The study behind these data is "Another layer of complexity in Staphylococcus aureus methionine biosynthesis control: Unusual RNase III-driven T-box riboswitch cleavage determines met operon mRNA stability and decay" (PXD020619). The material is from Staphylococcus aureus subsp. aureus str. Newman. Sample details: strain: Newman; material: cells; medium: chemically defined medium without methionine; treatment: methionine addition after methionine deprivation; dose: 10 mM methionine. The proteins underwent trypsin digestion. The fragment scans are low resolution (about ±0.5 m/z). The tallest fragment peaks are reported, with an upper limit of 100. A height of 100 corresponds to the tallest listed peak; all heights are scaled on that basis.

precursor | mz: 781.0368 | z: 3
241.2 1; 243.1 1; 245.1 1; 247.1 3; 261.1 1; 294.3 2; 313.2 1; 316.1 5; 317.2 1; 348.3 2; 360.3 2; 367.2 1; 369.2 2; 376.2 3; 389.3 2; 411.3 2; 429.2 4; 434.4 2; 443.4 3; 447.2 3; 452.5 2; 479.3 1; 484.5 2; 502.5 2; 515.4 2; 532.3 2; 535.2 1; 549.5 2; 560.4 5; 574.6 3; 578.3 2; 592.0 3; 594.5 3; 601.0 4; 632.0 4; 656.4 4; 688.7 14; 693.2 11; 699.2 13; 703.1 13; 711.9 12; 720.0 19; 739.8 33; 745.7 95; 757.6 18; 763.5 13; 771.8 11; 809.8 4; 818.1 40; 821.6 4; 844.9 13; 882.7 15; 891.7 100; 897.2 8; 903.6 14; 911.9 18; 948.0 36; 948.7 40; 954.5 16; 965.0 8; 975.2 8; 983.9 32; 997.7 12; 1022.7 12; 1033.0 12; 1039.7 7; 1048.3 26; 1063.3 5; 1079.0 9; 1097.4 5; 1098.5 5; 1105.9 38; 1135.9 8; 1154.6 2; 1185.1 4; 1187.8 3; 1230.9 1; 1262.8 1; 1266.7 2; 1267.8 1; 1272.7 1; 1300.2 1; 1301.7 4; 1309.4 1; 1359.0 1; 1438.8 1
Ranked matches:
1. MDEALFTEHLNHPVSYYFK | very high, 99%
PTMs: none
Molecular formula: C109H153N25O31S
Monoisotopic mass: 2340.0885 Da
Share of listed intensity explained: 44%
Cleavages seen: 9 of 18
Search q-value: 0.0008
Protein match: Amidohydrolase family protein (NWMN_2479, A0A0H3KJ04)
Protein positions: 244-262
Protein's organism: Staphylococcus aureus
Precursor neutral mass: 2340.089 Da
Order not shown by the fragments: F6-E8, H9-L10, P13-K19
Peak labels:
247.1 b2+
376.2 b3+
429.2 b4-H2O+
447.2 b4+
452.5 y7++
560.4 b5+
594.5 b10++
699.2 y17+++
703.1 y11++
720.0 b12++
818.1 y13++ or b14++
882.7 y14-H2O++ or y14-NH3++
891.7 y14++
903.6 y7+
948.0 y15++
983.9 y16++
1048.3 y17++
1105.9 y18++
1154.6 y9+
1187.8 b10+
1301.7 b11+